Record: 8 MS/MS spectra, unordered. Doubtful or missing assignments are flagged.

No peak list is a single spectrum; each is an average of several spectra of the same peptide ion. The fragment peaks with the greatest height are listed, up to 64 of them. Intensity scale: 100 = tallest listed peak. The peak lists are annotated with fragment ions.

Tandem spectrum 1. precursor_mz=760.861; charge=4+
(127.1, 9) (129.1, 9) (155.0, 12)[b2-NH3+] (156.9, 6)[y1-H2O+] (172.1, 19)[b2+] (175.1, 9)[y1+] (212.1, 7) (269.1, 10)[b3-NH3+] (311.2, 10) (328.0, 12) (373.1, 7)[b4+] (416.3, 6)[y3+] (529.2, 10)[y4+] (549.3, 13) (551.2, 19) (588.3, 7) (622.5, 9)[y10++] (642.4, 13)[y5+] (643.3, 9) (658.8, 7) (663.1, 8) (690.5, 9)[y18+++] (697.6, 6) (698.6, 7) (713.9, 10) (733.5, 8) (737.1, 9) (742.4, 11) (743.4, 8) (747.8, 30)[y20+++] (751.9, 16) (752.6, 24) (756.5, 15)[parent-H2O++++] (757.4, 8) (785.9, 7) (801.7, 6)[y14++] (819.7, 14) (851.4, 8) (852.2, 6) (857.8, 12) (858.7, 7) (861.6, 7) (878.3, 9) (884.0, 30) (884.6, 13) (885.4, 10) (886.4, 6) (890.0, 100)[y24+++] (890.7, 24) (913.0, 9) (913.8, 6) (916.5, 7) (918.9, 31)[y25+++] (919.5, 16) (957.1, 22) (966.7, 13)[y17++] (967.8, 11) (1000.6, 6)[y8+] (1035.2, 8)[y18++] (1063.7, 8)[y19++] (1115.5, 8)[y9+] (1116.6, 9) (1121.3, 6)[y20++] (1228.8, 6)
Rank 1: GNNSPNTDN[Deamidated]GHTDNTASVKDDKDIILQR (70%); alternatively GNNSPNTDNGHTDN[Deamidated]TASVKDDKDIILQR (25%)
These differ only in where the modification sits.

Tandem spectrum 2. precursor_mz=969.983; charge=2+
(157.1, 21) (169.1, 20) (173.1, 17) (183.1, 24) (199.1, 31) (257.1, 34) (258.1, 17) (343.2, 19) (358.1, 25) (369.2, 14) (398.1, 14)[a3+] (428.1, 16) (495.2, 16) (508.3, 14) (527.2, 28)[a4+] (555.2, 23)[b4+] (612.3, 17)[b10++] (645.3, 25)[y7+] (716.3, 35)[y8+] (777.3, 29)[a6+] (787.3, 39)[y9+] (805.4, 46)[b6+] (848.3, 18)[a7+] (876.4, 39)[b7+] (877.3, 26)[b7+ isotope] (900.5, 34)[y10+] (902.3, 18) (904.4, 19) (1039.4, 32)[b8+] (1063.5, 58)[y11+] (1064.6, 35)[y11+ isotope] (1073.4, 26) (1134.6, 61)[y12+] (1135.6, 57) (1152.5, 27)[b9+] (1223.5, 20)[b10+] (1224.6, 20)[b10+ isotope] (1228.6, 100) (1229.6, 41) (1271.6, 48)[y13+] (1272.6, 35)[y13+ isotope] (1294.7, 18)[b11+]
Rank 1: FYDELHAYLAAAGVDGVK (90%)
Mods: none; Formula: C90H131N21O27

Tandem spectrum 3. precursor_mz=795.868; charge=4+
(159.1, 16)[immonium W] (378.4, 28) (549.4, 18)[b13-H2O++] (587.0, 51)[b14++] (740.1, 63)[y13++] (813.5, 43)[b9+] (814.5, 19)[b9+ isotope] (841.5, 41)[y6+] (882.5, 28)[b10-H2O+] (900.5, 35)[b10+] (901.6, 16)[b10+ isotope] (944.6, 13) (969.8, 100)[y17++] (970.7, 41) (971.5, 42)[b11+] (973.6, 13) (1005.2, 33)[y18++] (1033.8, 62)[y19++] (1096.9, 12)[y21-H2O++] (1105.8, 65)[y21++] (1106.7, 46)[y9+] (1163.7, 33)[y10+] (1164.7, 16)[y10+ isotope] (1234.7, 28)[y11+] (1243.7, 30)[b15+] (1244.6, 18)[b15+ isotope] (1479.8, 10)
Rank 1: GSADRPSAASASGGAVSC[Carbamidomethyl]LEDAGGHAHETWIR (90%)
Mods: carbamidomethylation on C18; Formula: C130H202N44O48S

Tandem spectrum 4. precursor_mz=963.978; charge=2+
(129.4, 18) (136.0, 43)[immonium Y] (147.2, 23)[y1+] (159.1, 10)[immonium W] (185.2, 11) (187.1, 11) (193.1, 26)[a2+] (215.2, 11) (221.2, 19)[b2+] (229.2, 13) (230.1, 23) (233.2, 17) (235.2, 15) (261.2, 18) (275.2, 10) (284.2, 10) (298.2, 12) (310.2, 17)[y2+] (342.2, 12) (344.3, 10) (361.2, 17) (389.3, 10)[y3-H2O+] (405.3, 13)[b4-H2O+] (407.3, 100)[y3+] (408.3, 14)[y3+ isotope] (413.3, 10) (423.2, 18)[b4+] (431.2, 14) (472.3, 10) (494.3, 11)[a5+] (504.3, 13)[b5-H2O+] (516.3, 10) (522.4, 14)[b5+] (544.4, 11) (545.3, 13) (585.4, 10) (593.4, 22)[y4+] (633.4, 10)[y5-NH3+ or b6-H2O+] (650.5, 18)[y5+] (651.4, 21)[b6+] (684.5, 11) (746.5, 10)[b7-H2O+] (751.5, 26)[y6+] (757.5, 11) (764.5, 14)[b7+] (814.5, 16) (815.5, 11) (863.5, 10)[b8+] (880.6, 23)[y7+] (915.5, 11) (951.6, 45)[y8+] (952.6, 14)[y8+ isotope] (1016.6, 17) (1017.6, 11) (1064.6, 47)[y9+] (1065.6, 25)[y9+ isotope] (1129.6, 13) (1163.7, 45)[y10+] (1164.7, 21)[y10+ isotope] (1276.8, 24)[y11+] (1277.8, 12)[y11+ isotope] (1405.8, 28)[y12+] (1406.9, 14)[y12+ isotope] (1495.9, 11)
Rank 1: GYSDVEIVIAETGWPYK (99%)
Mods: none; Formula: C90H131N19O28

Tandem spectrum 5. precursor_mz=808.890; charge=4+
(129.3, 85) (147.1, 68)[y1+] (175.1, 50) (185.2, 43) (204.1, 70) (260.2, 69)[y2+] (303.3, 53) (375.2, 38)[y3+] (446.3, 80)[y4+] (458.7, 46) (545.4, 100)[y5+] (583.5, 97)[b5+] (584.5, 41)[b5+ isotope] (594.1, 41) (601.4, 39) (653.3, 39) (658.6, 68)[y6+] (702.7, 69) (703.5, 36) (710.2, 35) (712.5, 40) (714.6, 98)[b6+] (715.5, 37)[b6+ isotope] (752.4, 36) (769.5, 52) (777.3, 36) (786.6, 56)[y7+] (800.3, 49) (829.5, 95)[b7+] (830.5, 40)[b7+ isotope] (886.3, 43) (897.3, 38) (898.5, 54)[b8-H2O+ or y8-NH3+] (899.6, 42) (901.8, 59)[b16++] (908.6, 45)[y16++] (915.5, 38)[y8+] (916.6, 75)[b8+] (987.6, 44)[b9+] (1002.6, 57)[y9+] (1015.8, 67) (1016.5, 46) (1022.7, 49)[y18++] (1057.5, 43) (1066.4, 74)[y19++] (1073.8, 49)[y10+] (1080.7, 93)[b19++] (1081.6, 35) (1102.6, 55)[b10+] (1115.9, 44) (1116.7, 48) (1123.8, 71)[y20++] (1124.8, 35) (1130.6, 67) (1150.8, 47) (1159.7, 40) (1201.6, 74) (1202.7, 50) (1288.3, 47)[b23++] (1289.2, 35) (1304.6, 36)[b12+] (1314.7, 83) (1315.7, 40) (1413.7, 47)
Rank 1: IREIAMDSADSDLNNRNDEASEQLVADLK (99%)
Mods: none; Formula: C131H218N40O53S

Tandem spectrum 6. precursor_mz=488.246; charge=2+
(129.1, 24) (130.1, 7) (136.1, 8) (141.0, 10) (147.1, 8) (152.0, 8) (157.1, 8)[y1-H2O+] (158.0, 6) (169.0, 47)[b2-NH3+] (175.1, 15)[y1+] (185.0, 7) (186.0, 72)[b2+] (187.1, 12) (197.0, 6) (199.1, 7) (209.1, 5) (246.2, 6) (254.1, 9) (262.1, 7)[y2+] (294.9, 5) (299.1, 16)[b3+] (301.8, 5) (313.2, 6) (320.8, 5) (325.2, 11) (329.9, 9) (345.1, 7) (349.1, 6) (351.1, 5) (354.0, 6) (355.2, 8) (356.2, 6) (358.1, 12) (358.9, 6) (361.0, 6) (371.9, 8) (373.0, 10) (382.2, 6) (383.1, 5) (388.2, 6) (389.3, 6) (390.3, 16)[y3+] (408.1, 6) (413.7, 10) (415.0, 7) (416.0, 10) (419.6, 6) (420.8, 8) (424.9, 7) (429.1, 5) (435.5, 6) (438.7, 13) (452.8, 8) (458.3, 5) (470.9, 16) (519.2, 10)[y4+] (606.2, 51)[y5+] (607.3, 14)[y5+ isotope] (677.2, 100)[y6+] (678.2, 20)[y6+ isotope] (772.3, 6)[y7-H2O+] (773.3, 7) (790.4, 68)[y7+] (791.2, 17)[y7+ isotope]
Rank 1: GQLASEQSR (99%)
Mods: none; Formula: C38H66N14O16

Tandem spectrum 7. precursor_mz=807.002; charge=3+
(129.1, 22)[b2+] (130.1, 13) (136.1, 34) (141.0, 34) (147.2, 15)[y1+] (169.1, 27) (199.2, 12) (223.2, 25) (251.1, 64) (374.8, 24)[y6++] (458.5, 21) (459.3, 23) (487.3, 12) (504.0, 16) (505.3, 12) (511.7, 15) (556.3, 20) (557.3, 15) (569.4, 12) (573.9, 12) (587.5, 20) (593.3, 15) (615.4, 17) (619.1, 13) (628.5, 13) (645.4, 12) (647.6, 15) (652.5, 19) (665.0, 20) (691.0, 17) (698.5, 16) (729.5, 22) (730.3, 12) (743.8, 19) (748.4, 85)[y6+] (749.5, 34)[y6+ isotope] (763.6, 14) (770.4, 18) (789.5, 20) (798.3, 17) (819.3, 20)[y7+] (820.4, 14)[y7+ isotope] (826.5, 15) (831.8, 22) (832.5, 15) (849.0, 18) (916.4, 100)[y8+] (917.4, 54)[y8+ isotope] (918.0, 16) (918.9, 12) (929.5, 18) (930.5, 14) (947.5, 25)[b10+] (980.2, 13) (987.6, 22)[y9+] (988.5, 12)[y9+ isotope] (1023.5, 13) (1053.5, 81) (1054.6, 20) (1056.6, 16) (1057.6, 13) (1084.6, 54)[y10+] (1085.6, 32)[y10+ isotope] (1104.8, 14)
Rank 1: GASAETEDADMADAPAPAPMEEDK (90%)
Mods: none; Formula: C97H151N25O43S2

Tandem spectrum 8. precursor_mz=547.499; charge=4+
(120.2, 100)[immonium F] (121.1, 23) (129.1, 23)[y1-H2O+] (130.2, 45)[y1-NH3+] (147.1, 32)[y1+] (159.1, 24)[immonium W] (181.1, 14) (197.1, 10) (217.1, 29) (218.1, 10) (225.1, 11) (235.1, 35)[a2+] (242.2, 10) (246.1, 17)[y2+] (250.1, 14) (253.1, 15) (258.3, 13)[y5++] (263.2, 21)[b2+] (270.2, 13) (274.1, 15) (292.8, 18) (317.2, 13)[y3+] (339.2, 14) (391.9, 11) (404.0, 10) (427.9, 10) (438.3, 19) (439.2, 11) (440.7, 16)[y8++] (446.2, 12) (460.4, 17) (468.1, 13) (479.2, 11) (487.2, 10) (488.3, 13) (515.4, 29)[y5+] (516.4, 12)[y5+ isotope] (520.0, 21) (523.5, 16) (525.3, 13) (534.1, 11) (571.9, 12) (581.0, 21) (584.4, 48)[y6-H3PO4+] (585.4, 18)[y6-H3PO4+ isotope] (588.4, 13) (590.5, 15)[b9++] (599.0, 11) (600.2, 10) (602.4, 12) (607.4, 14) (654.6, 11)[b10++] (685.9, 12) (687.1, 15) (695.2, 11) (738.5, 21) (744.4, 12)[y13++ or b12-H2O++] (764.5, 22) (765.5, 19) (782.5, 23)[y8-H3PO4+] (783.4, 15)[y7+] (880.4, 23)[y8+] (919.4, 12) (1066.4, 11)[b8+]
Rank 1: FDWDHPMHLQPTS[Phospho]PTAVK (90%); alternatively FDWDHPMHLQPT[Phospho]SPTAVK (10%)
These differ only in where the modification sits.
Mods: phosphorylation on S13; Formula: C96H140N25O30PS

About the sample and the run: The sample comes from Zea mays. Fragment ions were generated by HCD. Fragment m/z values are accurate only to about 0.5.